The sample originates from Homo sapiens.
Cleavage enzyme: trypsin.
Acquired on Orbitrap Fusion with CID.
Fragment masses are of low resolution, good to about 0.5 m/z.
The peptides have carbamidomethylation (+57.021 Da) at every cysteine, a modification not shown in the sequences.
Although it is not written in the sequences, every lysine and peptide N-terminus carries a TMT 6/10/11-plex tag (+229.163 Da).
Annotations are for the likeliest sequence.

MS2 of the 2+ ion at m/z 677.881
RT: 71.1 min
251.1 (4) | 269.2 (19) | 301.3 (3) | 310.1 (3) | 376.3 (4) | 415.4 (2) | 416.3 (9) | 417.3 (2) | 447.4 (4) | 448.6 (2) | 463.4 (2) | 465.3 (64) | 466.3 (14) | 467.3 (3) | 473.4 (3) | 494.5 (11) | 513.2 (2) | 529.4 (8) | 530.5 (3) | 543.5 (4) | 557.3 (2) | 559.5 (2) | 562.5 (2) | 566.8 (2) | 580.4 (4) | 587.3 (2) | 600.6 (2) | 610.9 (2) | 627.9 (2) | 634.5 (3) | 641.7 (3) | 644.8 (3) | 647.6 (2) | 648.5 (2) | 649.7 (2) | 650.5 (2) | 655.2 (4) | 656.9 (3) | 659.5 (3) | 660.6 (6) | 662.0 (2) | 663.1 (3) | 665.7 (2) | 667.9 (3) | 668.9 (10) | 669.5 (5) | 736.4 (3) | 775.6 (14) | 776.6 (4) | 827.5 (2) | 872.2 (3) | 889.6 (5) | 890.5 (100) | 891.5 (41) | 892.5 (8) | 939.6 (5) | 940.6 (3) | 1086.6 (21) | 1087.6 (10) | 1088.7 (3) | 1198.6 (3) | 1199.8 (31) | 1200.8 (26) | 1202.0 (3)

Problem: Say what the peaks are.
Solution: y2-H2O = 251.1; y2 = 269.2; b1 = 301.3; b2 = 416.3; b2 M+1 = 417.3; y4-H2O = 447.4; y4 = 465.3; y4 M+1 = 466.3; b3 = 529.4; b3 M+1 = 530.5; y5 = 580.4; a4 = 648.5; p-H2O 2+ = 668.9; b5 = 775.6; b5 M+1 = 776.6; b6 = 890.5; b6 M+1 = 891.5; y8 = 939.6; y8 M+1 = 940.6; b8 = 1086.6; b8 M+1 = 1087.6; b9 = 1199.8; b9 M+1 = 1200.8

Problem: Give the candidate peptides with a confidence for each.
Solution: ADIFVDPVLH (prob. 0.99)

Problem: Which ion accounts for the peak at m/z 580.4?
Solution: Peak at m/z 580.4, assigned y5: the last 5 residues (DPVLH), charge 1+.

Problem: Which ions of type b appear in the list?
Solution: b1, b2, b3, b5, b6, b8 and b9.